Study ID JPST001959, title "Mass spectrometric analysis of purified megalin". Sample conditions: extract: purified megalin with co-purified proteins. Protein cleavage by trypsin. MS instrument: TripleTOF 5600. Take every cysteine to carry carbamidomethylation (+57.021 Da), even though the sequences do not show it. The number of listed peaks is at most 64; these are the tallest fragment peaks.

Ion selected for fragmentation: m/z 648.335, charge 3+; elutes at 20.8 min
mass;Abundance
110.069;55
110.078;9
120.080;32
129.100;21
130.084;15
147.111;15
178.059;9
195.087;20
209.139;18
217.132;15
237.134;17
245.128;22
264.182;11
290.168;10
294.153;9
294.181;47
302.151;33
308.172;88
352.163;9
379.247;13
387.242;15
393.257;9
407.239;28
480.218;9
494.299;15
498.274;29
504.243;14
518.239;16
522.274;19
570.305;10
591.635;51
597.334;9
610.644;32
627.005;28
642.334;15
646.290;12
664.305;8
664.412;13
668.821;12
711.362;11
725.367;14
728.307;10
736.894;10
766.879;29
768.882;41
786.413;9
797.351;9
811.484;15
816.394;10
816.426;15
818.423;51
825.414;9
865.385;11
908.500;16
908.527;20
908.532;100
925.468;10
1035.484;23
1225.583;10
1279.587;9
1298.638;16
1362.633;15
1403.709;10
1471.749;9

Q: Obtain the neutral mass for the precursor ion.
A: 1941.983 Da, i.e. (m/z − 1.00728) × 3.

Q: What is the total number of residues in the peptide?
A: Residues: 17.

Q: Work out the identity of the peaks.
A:
147.11 y1 +K
294.18 y2 +F
393.26 y3 +V
494.30 y4 +T
664.41 y6 +GL
811.48 y7 +F
908.53 y8 +P
711.36 y12^2
768.88 y13^2 +D
818.42 y14^2 +V
591.64 y15^3 +H
610.64 y16^3 +G
308.17 b3 +LGH
407.24 b4 +V
522.27 b5 +D
797.35 b7 +QM[+15.9949]
1035.48 b9 +TH
518.24 b9^2
1279.59 b11 +PF
668.82 b12^2 +G
825.41 b15^2 +LTV
1403.71 y12-18
786.41 y14-64^2
766.88 b14-18^2
816.39 b15-18^2
379.25 a4
627.01 precursor-64^3
642.33 precursor-18^3
195.09 int(GH)
209.14 int(HV-28)
217.13 int(PF-28)
237.13 int(HV)
245.13 int(PF)
302.15 int(PFG)
352.16 int(HVD)
110.07 imm H
120.08 imm F

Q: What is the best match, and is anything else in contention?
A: LGHVDQM[+15.9949]THPFGLTVFK
Probability correct: 99%